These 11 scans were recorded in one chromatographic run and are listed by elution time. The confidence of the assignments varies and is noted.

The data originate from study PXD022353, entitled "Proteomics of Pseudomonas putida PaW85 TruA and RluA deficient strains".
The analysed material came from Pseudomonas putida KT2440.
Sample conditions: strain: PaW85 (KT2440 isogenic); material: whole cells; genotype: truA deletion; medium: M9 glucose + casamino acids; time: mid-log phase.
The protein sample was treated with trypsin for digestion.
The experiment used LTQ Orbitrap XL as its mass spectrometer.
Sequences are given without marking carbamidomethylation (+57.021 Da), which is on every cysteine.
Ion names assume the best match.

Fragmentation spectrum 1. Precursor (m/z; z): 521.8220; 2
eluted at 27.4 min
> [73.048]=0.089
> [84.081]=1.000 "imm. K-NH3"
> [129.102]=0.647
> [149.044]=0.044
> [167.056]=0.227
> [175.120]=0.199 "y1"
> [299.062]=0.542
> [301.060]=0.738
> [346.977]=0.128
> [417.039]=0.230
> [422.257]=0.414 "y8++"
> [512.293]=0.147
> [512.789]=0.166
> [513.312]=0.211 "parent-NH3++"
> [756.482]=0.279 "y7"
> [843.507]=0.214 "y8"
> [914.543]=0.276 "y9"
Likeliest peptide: KASPSKGVIR (90%)
Elemental formula: C45H83N15O13
Precursor mass error: -0.0 ppm
Organism: Pseudomonas putida

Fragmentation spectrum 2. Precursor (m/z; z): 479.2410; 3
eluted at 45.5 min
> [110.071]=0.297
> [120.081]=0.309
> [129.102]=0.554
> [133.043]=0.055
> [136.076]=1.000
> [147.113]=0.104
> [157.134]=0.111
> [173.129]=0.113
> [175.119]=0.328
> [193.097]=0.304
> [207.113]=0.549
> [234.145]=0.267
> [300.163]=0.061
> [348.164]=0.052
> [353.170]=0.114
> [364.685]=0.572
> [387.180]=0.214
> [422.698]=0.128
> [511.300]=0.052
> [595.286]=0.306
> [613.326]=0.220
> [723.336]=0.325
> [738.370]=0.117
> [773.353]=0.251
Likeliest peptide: unknown

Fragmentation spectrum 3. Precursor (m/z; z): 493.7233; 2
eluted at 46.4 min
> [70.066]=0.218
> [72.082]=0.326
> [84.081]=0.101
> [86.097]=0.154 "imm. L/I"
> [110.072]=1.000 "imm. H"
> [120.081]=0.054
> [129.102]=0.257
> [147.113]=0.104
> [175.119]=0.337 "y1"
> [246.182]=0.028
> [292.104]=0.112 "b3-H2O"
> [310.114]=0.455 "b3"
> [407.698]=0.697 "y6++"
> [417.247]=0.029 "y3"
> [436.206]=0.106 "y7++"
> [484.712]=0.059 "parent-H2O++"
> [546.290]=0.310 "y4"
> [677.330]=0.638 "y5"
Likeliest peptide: DGHMELER (95%)
Elemental formula: C39H63N13O15S
Precursor mass error: +3.4 ppm
Organism: Pseudomonas putida

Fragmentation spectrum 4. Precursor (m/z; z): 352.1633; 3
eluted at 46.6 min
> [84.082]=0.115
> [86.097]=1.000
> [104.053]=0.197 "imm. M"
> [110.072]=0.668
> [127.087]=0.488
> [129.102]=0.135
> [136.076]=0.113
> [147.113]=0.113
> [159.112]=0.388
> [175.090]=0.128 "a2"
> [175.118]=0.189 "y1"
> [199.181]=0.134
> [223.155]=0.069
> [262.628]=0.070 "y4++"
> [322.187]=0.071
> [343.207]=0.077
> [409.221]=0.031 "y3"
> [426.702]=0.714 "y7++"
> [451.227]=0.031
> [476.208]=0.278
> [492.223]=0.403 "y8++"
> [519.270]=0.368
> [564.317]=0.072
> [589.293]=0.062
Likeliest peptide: AMGRDDFSR (90%)
Elemental formula: C42H67N15O15S
Precursor mass error: +1.8 ppm

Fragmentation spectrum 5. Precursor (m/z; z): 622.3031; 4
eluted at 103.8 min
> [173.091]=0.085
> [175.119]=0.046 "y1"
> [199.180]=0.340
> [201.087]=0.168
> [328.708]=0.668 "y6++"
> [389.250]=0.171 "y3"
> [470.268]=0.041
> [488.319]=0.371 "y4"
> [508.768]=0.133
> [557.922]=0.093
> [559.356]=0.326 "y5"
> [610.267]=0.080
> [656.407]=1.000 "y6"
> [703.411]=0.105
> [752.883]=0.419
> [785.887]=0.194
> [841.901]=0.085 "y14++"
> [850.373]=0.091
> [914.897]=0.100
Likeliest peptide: ADLKQTM(+15.99)DDVCRDHEPAVITR (90%)
Elemental formula: C101H168N32O37S2
Precursor mass error: +5.8 ppm
Organism: Pseudomonas putida

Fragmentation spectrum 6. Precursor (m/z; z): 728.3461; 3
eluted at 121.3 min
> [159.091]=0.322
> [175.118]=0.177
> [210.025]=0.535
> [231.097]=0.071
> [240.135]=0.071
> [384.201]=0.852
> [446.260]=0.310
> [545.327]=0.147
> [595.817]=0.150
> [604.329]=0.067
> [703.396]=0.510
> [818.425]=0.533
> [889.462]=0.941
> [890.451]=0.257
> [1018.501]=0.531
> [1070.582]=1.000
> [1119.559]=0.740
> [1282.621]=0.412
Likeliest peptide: not identified

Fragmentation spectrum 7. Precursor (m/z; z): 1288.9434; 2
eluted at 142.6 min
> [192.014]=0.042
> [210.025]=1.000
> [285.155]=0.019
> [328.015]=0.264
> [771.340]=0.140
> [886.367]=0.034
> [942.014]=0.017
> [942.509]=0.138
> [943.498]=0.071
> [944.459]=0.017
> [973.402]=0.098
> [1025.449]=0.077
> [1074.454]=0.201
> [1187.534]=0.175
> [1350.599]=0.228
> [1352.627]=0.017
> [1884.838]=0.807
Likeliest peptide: not identified

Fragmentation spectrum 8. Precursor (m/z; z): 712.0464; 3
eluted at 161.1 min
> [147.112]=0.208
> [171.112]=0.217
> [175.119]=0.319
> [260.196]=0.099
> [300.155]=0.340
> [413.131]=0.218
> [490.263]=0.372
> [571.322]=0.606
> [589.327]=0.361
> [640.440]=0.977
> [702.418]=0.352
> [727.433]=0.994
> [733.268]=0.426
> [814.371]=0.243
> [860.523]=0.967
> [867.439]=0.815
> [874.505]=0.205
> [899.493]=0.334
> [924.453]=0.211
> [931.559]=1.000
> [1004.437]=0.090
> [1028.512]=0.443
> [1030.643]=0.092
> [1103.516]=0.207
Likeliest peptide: unassigned

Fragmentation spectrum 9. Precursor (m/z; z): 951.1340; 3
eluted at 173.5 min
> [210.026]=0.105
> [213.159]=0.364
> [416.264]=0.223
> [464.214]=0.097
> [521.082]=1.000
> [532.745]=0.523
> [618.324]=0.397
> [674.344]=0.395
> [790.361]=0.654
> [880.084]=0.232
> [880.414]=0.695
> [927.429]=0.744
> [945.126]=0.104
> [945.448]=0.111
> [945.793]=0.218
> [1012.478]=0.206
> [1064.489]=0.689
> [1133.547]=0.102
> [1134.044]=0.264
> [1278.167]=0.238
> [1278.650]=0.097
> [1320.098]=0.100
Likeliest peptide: none found

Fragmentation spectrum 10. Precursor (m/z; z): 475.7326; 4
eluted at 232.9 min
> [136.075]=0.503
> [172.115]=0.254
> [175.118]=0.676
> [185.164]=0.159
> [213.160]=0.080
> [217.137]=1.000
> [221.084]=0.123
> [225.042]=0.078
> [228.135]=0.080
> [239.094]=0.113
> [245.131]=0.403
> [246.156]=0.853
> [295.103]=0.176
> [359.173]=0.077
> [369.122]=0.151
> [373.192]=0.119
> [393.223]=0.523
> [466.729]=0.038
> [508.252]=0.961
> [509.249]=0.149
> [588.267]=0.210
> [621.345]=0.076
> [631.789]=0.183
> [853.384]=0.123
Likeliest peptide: not identified

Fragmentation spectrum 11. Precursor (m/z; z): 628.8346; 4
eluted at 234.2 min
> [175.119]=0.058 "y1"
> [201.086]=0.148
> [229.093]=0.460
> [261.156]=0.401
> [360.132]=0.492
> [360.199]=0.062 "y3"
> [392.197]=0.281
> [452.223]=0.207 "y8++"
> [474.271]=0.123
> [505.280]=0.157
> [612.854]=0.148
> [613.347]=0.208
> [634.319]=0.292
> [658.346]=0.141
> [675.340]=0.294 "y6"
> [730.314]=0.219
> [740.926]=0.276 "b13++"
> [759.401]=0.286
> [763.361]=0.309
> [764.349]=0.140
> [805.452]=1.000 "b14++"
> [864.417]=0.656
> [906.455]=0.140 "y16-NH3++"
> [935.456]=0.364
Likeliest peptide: VRELADTLRELLAEPMSLDGQR (60%)